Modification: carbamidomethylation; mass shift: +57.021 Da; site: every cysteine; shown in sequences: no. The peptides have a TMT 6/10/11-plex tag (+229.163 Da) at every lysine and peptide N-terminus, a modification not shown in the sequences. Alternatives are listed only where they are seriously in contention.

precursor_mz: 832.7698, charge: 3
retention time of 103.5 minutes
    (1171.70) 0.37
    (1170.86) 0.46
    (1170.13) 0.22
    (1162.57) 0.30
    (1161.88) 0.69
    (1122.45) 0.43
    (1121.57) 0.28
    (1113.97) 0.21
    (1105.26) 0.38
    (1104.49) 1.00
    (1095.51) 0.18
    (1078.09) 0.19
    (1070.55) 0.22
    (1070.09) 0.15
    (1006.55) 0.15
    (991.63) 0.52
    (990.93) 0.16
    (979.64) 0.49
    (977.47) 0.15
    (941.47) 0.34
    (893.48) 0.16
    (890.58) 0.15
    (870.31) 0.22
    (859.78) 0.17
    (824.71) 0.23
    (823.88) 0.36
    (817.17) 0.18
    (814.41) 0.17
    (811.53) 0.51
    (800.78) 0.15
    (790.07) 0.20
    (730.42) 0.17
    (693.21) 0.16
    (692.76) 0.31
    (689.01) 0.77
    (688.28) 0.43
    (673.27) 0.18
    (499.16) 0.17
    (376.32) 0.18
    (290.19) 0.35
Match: QTTLGYIDQLRESFVPEDR - 0.99
PTMs: only the fixed ones; Elemental formula: C107[13C]4H175N28[15N]O36; Monoisotopic mass: 2495.2859 Da; Mass error: +0.7 ppm; Measured neutral mass: 2495.288 Da; Stretches of unproven order: T2-L4, Q9-F14, P16-E17
Fragment assignments:
| m/z | ion |
|---|---|
| 290.19 | y2 |
| 688.28 | y11²⁺ |
| 1070.09 | y18²⁺ |
| 673.27 | b4 |
| 730.42 | b5 |
| 893.48 | b6 |
| 1006.55 | b7 |
| 1121.57 | b8 |
| 941.47 | b14²⁺ |
| 990.93 | b15²⁺ |
| 1161.88 | b18²⁺ |
| 499.16 | y4-NH3 |
| 1095.51 | b17-NH3²⁺ or b17-H2O²⁺ |
| 1104.49 | b17²⁺ or b8-NH3 |

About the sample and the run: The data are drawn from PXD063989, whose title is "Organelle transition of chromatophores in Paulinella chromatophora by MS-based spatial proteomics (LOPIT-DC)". The sample was taken from Paulinella chromatophora. Recorded for this sample: material: cells; channels: 10 differential centrifugation fractions plus whole cell lysate. The digestion used trypsin. Acquired on Orbitrap Fusion Lumos with CID. The fragment scans are low resolution (about ±0.5 m/z).